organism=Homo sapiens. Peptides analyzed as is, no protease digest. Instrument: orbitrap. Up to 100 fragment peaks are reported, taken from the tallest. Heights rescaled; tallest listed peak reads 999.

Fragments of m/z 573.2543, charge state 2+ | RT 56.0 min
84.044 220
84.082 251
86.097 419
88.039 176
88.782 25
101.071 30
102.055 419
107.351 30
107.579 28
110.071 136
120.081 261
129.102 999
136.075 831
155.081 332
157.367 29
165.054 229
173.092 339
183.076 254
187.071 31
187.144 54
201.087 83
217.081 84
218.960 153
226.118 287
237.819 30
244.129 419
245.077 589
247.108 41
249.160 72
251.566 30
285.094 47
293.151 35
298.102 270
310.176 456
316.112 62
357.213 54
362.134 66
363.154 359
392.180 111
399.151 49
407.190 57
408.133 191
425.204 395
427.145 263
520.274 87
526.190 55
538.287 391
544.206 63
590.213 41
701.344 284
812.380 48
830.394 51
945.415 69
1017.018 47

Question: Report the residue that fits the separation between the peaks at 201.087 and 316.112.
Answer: The observed gap, 115.025, agrees with the residue mass of aspartate (D), 115.027.

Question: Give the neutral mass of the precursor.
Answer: The calculation (m/z − 1.00728) × 2 returns 1144.494 Da.

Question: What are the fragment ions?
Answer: 310.176 [y2] | 425.204 [y3] | 538.287 [y4] | 701.344 [y5] | 830.394 [y6] | 945.415 [y7] | 201.087 [b2] | 316.112 [b3] | 293.151 [y2-NH3] | 407.190 [y3-H2O] | 520.274 [y4-H2O] | 812.380 [y6-H2O] | 183.076 [b2-H2O] | 298.102 [b3-H2O] | 427.145 [b4-H2O] | 590.213 [b5-H2O] | 102.055 [a1] | 173.092 [a2] | 187.071 [AD internal] | 217.081 [DE-CO internal] | 244.129 [DK internal] | 245.077 [DE internal] | 357.213 [LDK internal] | 392.180 [YLD internal] | 84.044 [Imm-E-H2O] | 84.082 [Imm-K-NH3] | 86.097 [Imm-L/I] | 88.039 [Imm-D] | 136.075 [Imm-Y]

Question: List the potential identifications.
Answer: EADEYLDKY
Posterior probability: 99%

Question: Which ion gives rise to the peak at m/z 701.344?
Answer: m/z 701.344 is assigned as y5, that is, the last 5 residues (YLDKY), charge 1+.

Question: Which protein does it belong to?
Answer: Centromere protein F (CENPF, P49454), residues 2856 to 2864.

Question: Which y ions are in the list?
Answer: y2, y3, y4, y5, y6 and y7.

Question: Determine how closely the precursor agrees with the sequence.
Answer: The computed m/z is 573.2535; the error is therefore +1.4 ppm.